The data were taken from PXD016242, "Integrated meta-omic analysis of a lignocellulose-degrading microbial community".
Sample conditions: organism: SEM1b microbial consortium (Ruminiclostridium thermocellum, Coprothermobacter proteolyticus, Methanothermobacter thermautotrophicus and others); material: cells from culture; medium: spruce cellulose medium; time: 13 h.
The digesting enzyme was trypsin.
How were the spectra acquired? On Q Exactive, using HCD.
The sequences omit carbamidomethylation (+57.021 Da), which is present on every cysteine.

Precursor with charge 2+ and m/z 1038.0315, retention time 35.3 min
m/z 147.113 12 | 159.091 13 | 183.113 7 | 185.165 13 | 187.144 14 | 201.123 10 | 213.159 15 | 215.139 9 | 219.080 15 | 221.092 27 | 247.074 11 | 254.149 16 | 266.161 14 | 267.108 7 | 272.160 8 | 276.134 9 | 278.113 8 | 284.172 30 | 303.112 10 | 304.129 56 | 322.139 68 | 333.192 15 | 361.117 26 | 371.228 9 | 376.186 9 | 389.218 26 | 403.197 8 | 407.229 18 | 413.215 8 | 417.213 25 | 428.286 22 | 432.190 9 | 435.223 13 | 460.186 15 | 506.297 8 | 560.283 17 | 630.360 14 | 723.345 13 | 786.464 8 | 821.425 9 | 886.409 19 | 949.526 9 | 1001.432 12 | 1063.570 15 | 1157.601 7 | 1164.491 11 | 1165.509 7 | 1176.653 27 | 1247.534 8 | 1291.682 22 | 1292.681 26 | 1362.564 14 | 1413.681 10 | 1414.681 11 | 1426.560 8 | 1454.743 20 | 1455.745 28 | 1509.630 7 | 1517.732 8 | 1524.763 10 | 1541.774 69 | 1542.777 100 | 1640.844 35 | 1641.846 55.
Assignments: y1 = 147.113; imm. W = 159.091; internal SL-H2O = 183.113; internal IV-CO = 185.165; internal TI-CO = 187.144; internal SL = 201.123; internal IV = 213.159; internal TI = 215.139; b2 = 221.092; internal GTI-H2O = 254.149; internal GTI = 272.160; internal NY = 278.113; b3-H2O = 304.129; b3 = 322.139; y2 = 333.192; internal GTIV = 371.228; a4 = 407.229; b4-H2O = 417.213; b4 = 435.223; y5 = 630.360; y6 = 786.464; y7 = 949.526; y8 = 1063.570; y9 = 1176.653; y10 = 1291.682; y10 isotope = 1292.681; y11 = 1454.743; y11 isotope = 1455.745; y12 = 1541.774; y12 isotope = 1542.777; y13 = 1640.844; y13 isotope = 1641.846
Top hit: YGTIVSYDLNYRPSLWK
Estimated probability: 0.99
Chemical formula: C98H143N23O27 | Calculated mass: 2074.0524 Da | Mass error: -1.9 ppm | Matched intensity: 66% | Bonds covered: 13 of 16 | Protein: PfkB domain protein (Cst_c08190, L7VMX6) | Taxon: Thermoclostridium stercorarium | Residues whose order the peaks leave open: Y1-G2, P13-L15